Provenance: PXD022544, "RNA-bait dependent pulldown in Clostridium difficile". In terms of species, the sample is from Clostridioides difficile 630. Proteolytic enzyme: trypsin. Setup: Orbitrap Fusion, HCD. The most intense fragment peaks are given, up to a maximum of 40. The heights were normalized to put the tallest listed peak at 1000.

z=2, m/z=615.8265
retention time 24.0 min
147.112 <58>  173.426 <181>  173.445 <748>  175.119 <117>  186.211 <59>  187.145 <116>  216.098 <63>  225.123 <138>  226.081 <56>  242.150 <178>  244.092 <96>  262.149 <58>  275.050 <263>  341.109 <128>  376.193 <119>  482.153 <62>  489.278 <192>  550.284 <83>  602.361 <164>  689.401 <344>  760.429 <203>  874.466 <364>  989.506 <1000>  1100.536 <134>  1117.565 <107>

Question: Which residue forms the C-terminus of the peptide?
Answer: Arginine (R).

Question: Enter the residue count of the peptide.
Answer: The peptide has 11 residues.

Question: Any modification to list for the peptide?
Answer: No.

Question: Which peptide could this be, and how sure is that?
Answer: IQDNASILNSR, 99%

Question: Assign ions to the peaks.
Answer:
ion	m/z
y9	989.506
y8	874.466
y6	689.401
y7	760.429
y4	489.278
b2	242.150
y5	602.361
b2-NH3	225.123
y10-NH3	1100.536
y3	376.193
y1	175.119
y10	1117.565
int QD	244.092
y10-H2O++	550.284
int QD-CO	216.098
y2	262.149

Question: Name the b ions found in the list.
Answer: b2.

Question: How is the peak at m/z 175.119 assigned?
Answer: Assignment for m/z 175.119: y1, i.e. the last residue (R), charge 1+.

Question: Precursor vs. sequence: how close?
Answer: With a calculated m/z of 615.8255, the error comes to +1.7 ppm.

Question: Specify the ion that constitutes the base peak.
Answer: m/z 989.506 represents y9, namely the last 9 residues (DNASILNSR), charge 1+.